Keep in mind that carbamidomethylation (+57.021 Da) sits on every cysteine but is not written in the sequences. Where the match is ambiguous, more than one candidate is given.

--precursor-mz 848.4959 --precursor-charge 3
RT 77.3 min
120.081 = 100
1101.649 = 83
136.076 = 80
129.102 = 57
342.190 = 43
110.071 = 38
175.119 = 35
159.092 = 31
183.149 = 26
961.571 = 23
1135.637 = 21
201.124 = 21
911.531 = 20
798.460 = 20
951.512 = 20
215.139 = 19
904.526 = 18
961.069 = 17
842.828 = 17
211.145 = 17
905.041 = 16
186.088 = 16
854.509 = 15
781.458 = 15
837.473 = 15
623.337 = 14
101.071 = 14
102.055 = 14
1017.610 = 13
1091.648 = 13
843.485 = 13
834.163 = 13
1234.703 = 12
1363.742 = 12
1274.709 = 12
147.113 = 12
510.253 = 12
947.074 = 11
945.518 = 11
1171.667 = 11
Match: ANRPFLVLIREVALNTIIFMGR
Match probability: 99%
Modified residues: none | Formula: C117H195N33O28S | Calculated monoisotopic mass: 2542.4570 Da | Precursor error: +3.5 ppm | Backbone bonds with an ion: 13 of 21 | From protein: Antithrombin-III (SERPINC1, A0A6J2EUB4) | Protein's organism: Zalophus californianus | Residues the ladder does not order: A1-N2, P4-V7, I9-R10, A13-L14, F19-G21
Assignments: 102.055 imm(E), 120.081 imm(F), 175.119 y1, 186.088 b2, 215.139 TI internal, 342.190 b3, 510.253 y4, 623.337 y5, 798.460 b7, 837.473 y7, 842.828 prec-NH3 3+, 904.526 b16 2+, 911.531 b8, 951.512 y8, 961.069 b17 2+, 961.571 b17 2+ isotope, 1017.610 b18 2+, 1101.649 y19 2+, 1135.637 y10, 1234.703 y11, 1363.742 y12

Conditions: The material is from Zalophus californianus. Re-analysis of undepleted plasma from California sea lions with or without chronic domoic acid toxicosis, to find candidate protein markers of the disease. 31 plasma samples (14 with toxicosis, 17 without) were analysed in randomized order by label-free shotgun proteomics, with a pooled sample as technical replicate. The digesting enzyme was trypsin. Acquisition was done on Orbitrap Fusion Lumos.